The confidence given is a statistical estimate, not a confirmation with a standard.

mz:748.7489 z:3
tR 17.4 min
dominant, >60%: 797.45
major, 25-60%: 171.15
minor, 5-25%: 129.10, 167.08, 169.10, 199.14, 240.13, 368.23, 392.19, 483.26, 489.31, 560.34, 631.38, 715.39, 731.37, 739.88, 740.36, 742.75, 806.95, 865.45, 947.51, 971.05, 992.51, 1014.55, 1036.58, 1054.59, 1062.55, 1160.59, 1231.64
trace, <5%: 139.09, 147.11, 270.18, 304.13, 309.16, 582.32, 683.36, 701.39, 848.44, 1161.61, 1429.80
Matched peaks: 147.11 -> y1+; 489.31 -> y4+; 560.34 -> y5+; 631.38 -> y6+; 1054.59 -> y11+; 806.95 -> y16++; 199.14 -> b2+; 270.18 -> b3+; 848.44 -> b8+; 947.51 -> b9+; 1062.55 -> b10+; 1429.80 -> b14+; 715.39 -> b14++; 129.10 -> y1-H2O+; 797.45 -> y8-H2O+; 1036.58 -> y11-H2O+; 1014.55 -> y20-H2O++; 171.15 -> a2+; 742.75 -> p-H2O+++; 169.10 -> internal PA; 240.13 -> internal PAA; 368.23 -> internal KPAA
Peptide matches: {"VVASKFDTVDKPAAP[+15.9949]AAATQLK": "leaning"}

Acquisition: Organisms in this study: Nitratidesulfovibrio vulgaris str. Hildenborough and Methanococcus maripaludis S2. Sample details: treatment: monoculture; material: whole cells; medium: CCMA medium, anaerobic, 37 °C; time: stationary phase. Proteolysis was carried out with trypsin. Fragmentation was carried out by HCD, with Orbitrap Exploris 480 as the instrument.